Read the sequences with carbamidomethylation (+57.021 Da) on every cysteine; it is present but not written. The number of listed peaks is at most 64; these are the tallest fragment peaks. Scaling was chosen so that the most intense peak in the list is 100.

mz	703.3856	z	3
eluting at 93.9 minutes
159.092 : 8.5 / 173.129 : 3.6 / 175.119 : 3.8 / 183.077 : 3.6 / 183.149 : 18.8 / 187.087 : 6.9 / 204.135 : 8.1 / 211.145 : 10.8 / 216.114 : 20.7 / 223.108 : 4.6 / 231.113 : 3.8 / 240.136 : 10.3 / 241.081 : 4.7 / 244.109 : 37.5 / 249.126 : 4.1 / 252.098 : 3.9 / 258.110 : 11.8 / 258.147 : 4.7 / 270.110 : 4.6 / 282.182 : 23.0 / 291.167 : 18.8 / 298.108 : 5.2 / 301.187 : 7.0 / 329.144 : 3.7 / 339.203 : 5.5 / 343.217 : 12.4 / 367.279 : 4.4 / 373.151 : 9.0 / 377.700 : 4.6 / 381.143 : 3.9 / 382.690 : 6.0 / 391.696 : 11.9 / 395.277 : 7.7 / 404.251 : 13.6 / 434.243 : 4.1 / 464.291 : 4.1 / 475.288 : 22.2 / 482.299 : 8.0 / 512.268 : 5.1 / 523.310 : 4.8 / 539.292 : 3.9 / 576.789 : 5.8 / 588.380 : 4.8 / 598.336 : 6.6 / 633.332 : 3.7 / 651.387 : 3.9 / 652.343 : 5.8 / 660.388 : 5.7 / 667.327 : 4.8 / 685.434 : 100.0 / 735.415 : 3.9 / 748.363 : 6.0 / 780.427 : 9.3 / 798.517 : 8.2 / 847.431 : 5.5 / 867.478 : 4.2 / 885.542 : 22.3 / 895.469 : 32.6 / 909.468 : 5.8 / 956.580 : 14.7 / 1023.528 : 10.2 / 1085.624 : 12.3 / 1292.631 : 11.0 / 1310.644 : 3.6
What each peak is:
  204.135 y2
  291.167 y3
  404.251 y4
  475.288 y5
  343.217 y7^2
  798.517 y8
  885.542 y9
  956.580 y10
  1085.624 y11
  244.109 b2
  373.151 b3
  391.696 b7^2
  895.469 b8
  1023.528 b9
  512.268 b9^2
  576.789 b10^2
  1310.644 b12
  598.336 y12-H2O^2
  667.327 b6-H2O
  382.690 b7-H2O^2
  1292.631 b12-H2O
  216.114 a2
  867.478 a8
  183.149 internal PI-CO
  211.145 internal PI
  240.136 internal EK-H2O
  258.110 internal QE
  258.147 internal EK
  282.182 internal PIA
  329.144 internal QEA
  339.203 internal PIQ
  482.299 internal PIALS
  159.092 W immonium
Possible identities:
* GWEKPSPIQEASIPIALSGK [almost certain, 99%]
Elemental formula: C96H154N24O29
Monoisotopic mass: 2107.1314 Da
Precursor mass error: +1.7 ppm
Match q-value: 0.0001
Protein: RNA helicase (A0A8R2LZM7)
Residues: 76-95
Precursor neutral mass: 2107.135 Da
Order taken from the database: G1-W2, K4-P7, P14-I15, G19-K20

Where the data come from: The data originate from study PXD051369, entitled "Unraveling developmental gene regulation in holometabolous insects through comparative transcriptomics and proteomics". The sample comes from Bombyx mori. Experimental condition: material: whole animal; time: egg, freshly laid (white); stage: egg. Cleaved with trypsin. Acquisition: HCD on Orbitrap Exploris 480.